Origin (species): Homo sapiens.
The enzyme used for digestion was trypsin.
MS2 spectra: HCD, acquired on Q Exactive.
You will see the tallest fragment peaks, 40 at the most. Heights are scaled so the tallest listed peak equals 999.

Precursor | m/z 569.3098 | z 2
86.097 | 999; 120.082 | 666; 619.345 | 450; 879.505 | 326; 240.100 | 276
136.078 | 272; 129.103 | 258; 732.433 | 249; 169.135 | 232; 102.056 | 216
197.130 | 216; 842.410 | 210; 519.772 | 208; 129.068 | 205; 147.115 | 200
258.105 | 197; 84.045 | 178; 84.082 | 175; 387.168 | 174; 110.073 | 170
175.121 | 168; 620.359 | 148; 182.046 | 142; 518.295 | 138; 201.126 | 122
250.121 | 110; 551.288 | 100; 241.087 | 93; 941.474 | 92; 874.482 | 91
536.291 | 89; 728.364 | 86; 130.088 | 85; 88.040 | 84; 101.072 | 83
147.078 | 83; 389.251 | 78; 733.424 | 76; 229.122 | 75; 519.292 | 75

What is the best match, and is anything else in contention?
- VPVNFAEFSK, probability 99%

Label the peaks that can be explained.
y1 +K at 147.12 | y6 at 728.36 | y7 +N at 842.41 | y8 +V at 941.47 | y9++ +P at 519.77 | b2 +VP at 197.13 | y1-H2O at 129.10 | y1-NH3 at 130.09 | a2 at 169.14 | E-H2O immonium at 84.05 | K-NH3 immonium at 84.08 | E immonium at 102.06 | F immonium at 120.08

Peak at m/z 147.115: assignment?
The identity of the m/z 147.115 peak is y1: the last residue (K), charge 1+.

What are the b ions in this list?
b2.

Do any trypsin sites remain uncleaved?
None present.

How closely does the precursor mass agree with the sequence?
The expected m/z is 569.3006, making the error +16.2 ppm.